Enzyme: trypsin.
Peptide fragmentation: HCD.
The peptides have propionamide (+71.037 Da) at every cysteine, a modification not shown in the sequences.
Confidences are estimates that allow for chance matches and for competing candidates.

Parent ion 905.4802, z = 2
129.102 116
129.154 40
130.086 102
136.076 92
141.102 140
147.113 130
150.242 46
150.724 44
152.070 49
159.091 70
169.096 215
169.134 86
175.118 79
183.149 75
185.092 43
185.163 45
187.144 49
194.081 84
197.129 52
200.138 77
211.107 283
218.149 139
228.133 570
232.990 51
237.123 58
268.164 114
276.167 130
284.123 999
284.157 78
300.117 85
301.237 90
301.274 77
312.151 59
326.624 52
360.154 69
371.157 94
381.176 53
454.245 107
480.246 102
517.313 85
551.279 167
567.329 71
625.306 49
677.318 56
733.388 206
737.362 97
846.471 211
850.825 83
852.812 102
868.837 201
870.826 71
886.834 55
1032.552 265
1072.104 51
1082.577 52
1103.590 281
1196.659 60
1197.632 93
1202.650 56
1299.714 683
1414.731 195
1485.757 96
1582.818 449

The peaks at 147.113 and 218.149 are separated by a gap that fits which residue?
With a residue mass of 71.037, alanine (A) matches the gap of 71.036.

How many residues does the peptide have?
Peptide length = 16 residues.

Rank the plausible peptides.
VQPADPVAWLSEWLAK
Assignment confidence: firm
Alternatives: none close

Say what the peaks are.
y1-H2O at 129.10 | y1-NH3 at 130.09 | int. PA-CO at 141.10 | y1 at 147.11 | imm. W at 159.09 | int. PA at 169.10 | int. PV-CO at 169.13 | int. PV at 197.13 | a2 at 200.14 | b2-NH3 at 211.11 | y2 at 218.15 | b2 at 228.13 | int. PVA at 268.16 | int. PAD at 284.12 | int. PADP at 381.18 | int. PVAW at 454.25 | int. PADPV at 480.25 | y4 at 517.31 | int. PADPVA at 551.28 | int. PVAWL at 567.33 | y6 at 733.39 | y7 at 846.47 | y8 at 1032.55 | y9 at 1103.59 | y10 at 1202.65 | y11 at 1299.71 | y12 at 1414.73 | y13 at 1485.76 | y14 at 1582.82

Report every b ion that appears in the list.
b2.

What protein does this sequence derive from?
Uncharacterized protein (PANT1444_LOCUS19819, A0A6T7U9P6, Phaeocystis antarctica), residues 131 to 146.